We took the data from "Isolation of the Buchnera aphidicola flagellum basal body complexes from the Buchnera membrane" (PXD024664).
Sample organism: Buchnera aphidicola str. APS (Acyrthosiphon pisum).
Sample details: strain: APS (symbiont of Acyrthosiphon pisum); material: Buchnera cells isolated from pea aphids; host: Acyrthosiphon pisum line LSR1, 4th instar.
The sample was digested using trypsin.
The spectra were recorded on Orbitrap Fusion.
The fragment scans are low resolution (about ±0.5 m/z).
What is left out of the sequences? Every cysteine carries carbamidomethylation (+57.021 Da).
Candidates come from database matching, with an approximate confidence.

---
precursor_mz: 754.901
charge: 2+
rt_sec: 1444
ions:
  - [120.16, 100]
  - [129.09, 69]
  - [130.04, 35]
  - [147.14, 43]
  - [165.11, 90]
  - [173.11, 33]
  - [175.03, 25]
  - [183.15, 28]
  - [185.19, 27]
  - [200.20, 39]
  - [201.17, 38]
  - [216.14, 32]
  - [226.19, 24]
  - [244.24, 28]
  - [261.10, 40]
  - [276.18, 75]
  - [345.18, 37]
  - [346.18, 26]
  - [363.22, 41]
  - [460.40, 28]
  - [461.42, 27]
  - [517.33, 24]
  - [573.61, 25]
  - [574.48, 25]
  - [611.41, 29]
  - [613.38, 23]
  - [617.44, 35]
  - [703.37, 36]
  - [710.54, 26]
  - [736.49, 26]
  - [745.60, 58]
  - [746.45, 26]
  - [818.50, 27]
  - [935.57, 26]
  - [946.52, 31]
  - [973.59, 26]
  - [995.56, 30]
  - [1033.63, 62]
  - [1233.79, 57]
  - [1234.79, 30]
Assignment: FQSISKEDISLNK
P(correct): 60%
Next best: FQSISKEDLSLNK 40%
Measured neutral mass: 1507.787 Da
Peak identities, taking the likeliest candidate: 147.14 is y1, 261.10 is y2, 574.48 is y5, 818.50 is y7, 946.52 is y8, 1033.63 is y9, 517.33 is y9^2+, 1233.79 is y11, 617.44 is y11^2+, 276.18 is b2, 363.22 is b3, 935.57 is b8, 129.09 is y1-H2O, 244.24 is y2-NH3, 345.18 is b3-H2O or y6^2+, 745.60 is precursor-H2O^2+, 1234.79 is y11 isotope